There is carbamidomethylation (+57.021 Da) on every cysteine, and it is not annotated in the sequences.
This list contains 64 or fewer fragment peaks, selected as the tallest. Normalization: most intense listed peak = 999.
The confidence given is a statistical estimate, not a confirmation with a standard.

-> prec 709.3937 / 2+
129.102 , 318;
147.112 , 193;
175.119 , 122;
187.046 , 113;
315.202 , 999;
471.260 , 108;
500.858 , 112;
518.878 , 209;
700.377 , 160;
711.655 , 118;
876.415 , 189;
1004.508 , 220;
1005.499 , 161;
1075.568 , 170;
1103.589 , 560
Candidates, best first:
1. RIEDAYQKVPAK, probability 0.90
Monoisotopic mass: 1416.7725 Da
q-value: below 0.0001
Organism: Bacillus atrophaeus
Neutral mass: 1416.773 Da
Annotation:
y3: 315.202
b9: 1103.589
y1-H2O: 129.102
b8: 1004.508
y1: 147.112
b7: 876.415
precursor-H2O++: 700.377

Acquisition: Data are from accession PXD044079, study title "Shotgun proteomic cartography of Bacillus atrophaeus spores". The biological source of the sample is Bacillus atrophaeus ATCC 9372. Conditions of this sample: strain: ATCC 9372; material: spores; extract: SDS-PAGE single band, trypsin digest. Proteins were proteolysed with trypsin. The instrument in this experiment was Q Exactive HF.